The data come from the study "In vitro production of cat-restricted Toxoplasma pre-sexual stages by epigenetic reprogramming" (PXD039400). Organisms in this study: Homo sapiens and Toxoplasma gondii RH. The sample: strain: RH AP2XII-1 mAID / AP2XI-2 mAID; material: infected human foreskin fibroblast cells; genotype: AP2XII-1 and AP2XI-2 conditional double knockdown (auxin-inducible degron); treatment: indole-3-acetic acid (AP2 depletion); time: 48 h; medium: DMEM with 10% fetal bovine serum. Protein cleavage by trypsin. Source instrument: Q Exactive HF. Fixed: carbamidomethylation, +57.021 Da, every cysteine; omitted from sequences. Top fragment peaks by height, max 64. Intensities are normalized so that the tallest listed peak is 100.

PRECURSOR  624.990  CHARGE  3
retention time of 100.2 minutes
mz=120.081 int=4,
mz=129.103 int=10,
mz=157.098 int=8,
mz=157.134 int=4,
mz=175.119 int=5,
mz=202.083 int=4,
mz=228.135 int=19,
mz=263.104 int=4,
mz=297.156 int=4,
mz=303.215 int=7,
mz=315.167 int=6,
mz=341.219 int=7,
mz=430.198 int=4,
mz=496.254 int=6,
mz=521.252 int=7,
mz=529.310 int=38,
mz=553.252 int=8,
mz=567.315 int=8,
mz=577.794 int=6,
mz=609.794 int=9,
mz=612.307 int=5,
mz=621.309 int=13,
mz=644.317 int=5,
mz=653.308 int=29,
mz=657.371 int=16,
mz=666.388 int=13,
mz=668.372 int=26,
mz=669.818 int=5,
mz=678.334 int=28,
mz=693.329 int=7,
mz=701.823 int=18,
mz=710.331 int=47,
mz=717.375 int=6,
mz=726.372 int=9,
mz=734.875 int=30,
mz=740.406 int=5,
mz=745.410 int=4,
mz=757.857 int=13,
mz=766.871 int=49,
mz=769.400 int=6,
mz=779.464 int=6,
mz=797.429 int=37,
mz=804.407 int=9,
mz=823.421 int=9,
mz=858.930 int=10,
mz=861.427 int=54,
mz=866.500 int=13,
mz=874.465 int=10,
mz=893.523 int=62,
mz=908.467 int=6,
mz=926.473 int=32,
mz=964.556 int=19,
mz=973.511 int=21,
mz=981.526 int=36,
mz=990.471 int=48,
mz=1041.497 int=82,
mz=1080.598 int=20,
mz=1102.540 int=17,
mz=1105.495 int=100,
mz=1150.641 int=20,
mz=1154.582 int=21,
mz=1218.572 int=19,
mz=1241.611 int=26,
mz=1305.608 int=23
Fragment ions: 1105.495 is y9; 1041.497 is y9-CH4SO; 861.427 is y7; 766.871 is y13^2+; 990.471 is y8; 710.331 is y12^2+; 529.310 is y4; 797.429 is y7-CH4SO; 926.473 is y8-CH4SO; 734.875 is y13-CH4SO^2+; 653.308 is y11^2+; 678.334 is y12-CH4SO^2+; 1241.611 is y11-CH4SO; 1305.608 is y11; 1154.582 is y10-CH4SO; 1218.572 is y10; 228.135 is b3; 701.823 is y12-NH3^2+; 657.371 is y5; 621.309 is y11-CH4SO^2+; 129.103 is a2; 858.930 is y15^2+; 804.407 is y6; 823.421 is y14^2+; 609.794 is y10^2+; 553.252 is y9^2+; 157.098 is b2; 303.215 is y2; 521.252 is y9-CH4SO^2+; 341.219 is b4; 577.794 is y10-CH4SO^2+; 908.467 is y16^2+; 315.167 is internal LNS; 740.406 is y6-CH4SO; 175.119 is y1; 297.156 is internal LNS-H2O; 430.198 is internal NSLD; 202.083 is internal NS
Possible sequences: {"GVALLNSLDEGM(+15.99)QPEKR": "99%"}
Calculated monoisotopic mass: 1871.9411 Da
Intensity explained: 71%
Cleavages seen: 15 of 16
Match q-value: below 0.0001
Measured neutral mass: 1871.948 Da